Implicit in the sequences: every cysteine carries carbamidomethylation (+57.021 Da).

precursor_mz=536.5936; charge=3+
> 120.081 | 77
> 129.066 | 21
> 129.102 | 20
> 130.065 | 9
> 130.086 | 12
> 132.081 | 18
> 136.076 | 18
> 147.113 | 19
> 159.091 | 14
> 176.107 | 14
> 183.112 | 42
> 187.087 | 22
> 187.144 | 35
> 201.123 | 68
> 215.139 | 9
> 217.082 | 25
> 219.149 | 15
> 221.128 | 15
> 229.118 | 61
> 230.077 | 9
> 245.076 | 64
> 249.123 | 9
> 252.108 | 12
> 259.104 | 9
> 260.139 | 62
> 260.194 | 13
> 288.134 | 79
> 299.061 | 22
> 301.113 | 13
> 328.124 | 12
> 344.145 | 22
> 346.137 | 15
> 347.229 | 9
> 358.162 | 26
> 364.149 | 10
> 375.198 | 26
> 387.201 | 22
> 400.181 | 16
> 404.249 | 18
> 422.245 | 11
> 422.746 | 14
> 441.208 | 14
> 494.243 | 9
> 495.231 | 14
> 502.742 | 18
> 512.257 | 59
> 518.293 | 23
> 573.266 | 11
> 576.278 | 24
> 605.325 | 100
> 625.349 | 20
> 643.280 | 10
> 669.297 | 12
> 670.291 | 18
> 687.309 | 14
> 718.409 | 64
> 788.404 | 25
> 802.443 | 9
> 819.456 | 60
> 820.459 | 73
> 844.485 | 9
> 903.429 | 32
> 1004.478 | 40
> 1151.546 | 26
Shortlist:
#1 LDEVFTDYIHNNK, probability 99%
PTMs: none
Elemental formula: C72H106N18O24
Explained intensity: 37%
Backbone bonds with an ion: 9 of 12
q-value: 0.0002
Neutral mass: 1606.759 Da
Marked peaks:
120.081  imm. F
201.123  a2
229.118  b2
512.257  y4
1004.478  y8
903.429  y7
1151.546  y9
375.198  y3
358.162  b3
788.404  y6
576.278  y9^2+
344.145  internal DEV
129.102  y1-H2O
147.113  y1
136.076  imm. Y
502.742  y8^2+
346.137  internal FTD-H2O
495.231  y4-NH3
130.086  y1-NH3
364.149  internal FTD
494.243  y4-H2O
Probably co-isolated: TWVADNVTLSNGSIK, charge 3, m/z 535.61; its peaks: y2 260.194, b2 288.134, y3 347.229, b3 387.201, y4 404.249, y5 518.293, b5 573.266, y6 605.325, b6 687.309, y7 718.409, y8 819.456

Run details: Sample origin: Segatella baroniae B14. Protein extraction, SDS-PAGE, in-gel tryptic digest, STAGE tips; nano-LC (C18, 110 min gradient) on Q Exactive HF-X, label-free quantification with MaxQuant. Experimental condition: strain: B14; material: cells; medium: M2-B. Protease: trypsin. The method of fragmentation was HCD.